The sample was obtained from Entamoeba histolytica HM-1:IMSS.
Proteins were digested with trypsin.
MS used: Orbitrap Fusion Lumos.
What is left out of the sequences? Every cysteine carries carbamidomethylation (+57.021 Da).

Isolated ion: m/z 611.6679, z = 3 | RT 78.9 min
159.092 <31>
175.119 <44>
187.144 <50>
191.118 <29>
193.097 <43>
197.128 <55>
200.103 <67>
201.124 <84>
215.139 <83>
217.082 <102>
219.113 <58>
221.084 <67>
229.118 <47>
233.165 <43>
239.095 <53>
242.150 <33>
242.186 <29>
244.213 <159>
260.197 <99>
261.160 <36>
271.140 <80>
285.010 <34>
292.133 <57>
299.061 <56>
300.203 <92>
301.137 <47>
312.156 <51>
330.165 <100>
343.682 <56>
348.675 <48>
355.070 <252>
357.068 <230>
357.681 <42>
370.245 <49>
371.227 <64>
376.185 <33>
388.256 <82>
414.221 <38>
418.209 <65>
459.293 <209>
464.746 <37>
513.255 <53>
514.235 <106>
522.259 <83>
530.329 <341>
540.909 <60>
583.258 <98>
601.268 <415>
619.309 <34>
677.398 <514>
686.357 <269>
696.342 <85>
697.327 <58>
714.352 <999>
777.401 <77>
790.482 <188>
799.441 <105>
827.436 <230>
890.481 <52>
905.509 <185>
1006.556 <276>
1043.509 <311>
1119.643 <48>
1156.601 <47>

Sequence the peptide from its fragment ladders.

The precursor sits at m/z 611.6679 with charge 3+, so the neutral mass is 1831.982 Da.

We read the y series from the C-terminus, starting from water plus a proton (19.018):
y2 260.197: +241.179 = tentatively K + L/I, order unknown
y3 388.256: +128.059 = Q
y4 459.293: +71.037 = A
y5 530.329: +71.036 = A
y6 677.398: +147.069 = F
y7 790.482: +113.084 = L/I
y8 905.509: +115.027 = D
y9 1006.556: +101.047 = T
y10 1119.643: +113.087 = L/I
The gap from the last y ion to the whole peptide (MH+) is 713.35, which corresponds to a stretch that the mass alone does not identify

b ions, from the N-terminus, starting at a proton (1.007):
b(n) 514.235: +513.228 = a stretch that the mass alone does not identify
b(n) 601.268: +87.033 = S
b(n) 714.352: +113.084 = L/I
b(n) 827.436: +113.084 = L/I
b(n) 1043.509: +216.073 = tentatively D + T, or E + S, order unknown
b(n) 1156.601: +113.092 = L/I

From these steps alone: [513.228 Da]SLLTDLFAAQ[241.179 Da]. Read L as L or I.

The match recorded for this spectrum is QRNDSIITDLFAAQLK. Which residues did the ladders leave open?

513.228 Da is QRND, whose residues add up to 513.230.
241.179 Da is LK, whose residues add up to 241.179.
Calculated mass 1831.979 Da; observed 1831.982 Da.

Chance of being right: 99%
Fragment ions:
m/z 714.352: b6
m/z 677.398: y6
m/z 601.268: b5
m/z 530.329: y5
m/z 1043.509: b9
m/z 1006.556: y9
m/z 686.357: a6
m/z 827.436: b7
m/z 459.293: y4
m/z 790.482: y7
m/z 905.509: y8
m/z 514.235: b4
m/z 799.441: a7
m/z 217.082: int(TD)
m/z 330.165: int(ITD)
m/z 260.197: y2
m/z 583.258: b5-H2O
m/z 696.342: b6-H2O
m/z 201.124: int(SI)
m/z 522.259: b9 2+
m/z 215.139: int(IT)
m/z 388.256: y3
m/z 271.140: int(AAQ)
m/z 200.103: int(AQ)
m/z 418.209: int(FAAQ)
m/z 371.227: y3-NH3
m/z 697.327: b6-NH3
m/z 219.113: int(FA)
m/z 292.133: b5-H2O 2+
m/z 197.128: int(IT-H2O)
m/z 513.255: b9-H2O 2+
m/z 312.156: int(ITD-H2O)
m/z 187.144: int(IT-CO)
m/z 370.245: y3-H2O
m/z 348.675: b6-H2O 2+
m/z 1119.643: y10
m/z 301.137: b5 2+
m/z 229.118: int(DL)
m/z 1156.601: b10
m/z 233.165: int(LF-CO)
m/z 357.681: b6 2+
m/z 414.221: b7 2+
m/z 464.746: b8 2+
m/z 261.160: int(LF)
m/z 376.185: int(DLF)
m/z 242.150: int(QL)
m/z 191.118: int(FA-CO)
m/z 242.186: y2-H2O